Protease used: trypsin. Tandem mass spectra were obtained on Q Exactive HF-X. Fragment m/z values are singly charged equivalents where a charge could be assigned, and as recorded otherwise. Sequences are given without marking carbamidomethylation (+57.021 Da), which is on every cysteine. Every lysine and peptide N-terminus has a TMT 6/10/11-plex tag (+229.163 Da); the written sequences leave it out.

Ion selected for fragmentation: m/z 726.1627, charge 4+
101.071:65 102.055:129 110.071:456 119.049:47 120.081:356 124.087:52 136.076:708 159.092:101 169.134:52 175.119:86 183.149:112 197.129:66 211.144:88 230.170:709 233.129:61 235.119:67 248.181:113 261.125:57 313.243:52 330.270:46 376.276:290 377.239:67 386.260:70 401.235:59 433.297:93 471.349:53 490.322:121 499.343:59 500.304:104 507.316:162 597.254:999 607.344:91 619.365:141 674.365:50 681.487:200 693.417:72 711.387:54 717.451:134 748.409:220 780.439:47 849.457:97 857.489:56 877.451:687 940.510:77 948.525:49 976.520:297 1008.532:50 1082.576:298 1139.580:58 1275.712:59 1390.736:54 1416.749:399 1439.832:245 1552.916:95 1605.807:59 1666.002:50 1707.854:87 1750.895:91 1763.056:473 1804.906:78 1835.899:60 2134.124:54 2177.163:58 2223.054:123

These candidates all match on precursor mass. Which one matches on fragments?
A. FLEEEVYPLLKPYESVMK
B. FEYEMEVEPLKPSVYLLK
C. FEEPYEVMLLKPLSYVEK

A - FLEEEVYPLLKPYESVMK. b and y ions with a match: 15 for A, 2 for B and 2 for C.

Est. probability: 99%
Labelled peaks: y1+ = 376.276, y2+ = 507.316, y4+ = 693.417, y7+ = 1082.576, y8+ = 1439.832, y9+ = 1552.916, y10+ = 1666.002, y11+ = 1763.056, b1+ = 377.239, b2+ = 490.322, b3+ = 619.365, b4+ = 748.409, b5+ = 877.451, b6+ = 976.520, b7+ = 1139.580, a5+ = 849.457, a6+ = 948.525, int. PL-CO = 183.149, int. PL = 211.144, int. YP-CO = 233.129, int. YP = 261.125, int. LK = 471.349, int. PLLK = 681.487, E immonium = 102.055, F immonium = 120.081, Y immonium = 136.076, tag ion = 230.170